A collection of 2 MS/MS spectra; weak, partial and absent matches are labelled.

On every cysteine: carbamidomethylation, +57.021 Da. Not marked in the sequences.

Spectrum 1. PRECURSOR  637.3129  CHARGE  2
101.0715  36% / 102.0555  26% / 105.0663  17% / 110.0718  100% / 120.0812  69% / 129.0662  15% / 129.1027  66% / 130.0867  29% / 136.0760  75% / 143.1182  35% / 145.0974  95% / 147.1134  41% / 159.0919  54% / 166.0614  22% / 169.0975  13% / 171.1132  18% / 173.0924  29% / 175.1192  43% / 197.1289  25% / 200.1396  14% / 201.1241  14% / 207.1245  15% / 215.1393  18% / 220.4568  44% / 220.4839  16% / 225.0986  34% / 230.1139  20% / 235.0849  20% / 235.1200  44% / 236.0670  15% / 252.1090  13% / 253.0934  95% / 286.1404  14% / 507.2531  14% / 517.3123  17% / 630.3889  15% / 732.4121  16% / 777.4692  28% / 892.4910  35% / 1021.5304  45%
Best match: DHEDFLASLAR
Conf.: 99%
Modifications: none
Share of listed intensity explained: 39%
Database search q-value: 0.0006
Peak identities:
- imm E, 102.0555
- imm H, 110.0718
- imm F, 120.0812
- y1+, 175.1192
- a2+, 225.0986
- b2-H2O+, 235.0849
- b2+, 253.0934
- y5+, 517.3123
- y6+, 630.3889
- y7+, 777.4692
- y8+, 892.4910
- y9+, 1021.5304

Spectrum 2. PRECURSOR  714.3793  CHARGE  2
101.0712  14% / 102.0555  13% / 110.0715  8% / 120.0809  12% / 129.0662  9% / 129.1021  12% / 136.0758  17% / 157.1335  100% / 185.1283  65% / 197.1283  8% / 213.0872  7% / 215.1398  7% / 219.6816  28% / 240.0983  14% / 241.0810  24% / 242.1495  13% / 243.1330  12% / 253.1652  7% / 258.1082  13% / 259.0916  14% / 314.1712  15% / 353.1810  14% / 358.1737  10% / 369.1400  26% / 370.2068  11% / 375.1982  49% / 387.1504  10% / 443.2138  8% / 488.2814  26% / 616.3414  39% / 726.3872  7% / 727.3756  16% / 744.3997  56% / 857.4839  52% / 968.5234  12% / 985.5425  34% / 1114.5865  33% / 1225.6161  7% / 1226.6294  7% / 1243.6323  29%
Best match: no peptide assigned

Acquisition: For digestion, trypsin was used. Fragment spectra were generated by HCD and measured on Q Exactive HF.